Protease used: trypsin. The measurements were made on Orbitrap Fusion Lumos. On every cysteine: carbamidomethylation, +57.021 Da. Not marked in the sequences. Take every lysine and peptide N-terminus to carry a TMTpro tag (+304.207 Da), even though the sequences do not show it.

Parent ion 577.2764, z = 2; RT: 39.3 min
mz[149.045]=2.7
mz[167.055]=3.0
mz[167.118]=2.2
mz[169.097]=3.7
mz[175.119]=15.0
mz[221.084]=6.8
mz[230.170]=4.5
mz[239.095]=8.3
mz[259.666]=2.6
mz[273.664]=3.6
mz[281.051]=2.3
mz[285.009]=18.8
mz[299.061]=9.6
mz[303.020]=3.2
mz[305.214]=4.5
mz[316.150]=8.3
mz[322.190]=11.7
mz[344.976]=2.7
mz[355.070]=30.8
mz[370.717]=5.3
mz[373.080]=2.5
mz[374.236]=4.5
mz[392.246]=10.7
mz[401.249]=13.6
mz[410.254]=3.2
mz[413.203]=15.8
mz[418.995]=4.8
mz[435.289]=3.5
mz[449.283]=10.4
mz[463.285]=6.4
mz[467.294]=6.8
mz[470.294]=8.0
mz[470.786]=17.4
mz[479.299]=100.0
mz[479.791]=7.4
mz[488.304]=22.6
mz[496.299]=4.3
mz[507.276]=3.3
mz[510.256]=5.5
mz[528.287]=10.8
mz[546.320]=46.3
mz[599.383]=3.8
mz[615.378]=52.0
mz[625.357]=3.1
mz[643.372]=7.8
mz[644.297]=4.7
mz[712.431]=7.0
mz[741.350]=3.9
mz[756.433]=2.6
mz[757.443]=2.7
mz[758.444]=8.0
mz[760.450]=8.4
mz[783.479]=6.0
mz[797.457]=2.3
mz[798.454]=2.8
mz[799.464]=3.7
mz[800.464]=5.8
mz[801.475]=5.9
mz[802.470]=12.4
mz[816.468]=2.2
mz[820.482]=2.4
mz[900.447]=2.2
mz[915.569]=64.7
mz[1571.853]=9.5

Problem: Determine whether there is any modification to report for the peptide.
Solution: Yes. Mods: phosphorylation on T3.

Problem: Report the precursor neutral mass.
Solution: Taking the proton mass 1.00728 off the m/z and then multiplying by 2 gives 1152.538 Da.

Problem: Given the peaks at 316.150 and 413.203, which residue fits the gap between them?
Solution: The residue mass of proline (P) is 97.053, which matches the gap of 97.053.

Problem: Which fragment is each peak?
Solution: 316.150 [y3] | 413.203 [y4] | 510.256 [y5] | 392.246 [b1] | 463.285 [b2] | 644.297 [b3] | 741.350 [b4] | 546.320 [b3-H3PO4] | 643.372 [b4-H3PO4] | 435.289 [a2] | 528.287 [precursor-H3PO4²⁺] | 305.214 [whole tag]

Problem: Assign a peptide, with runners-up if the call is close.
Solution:
1. SAT[Phospho]PPPAE: firm, 99%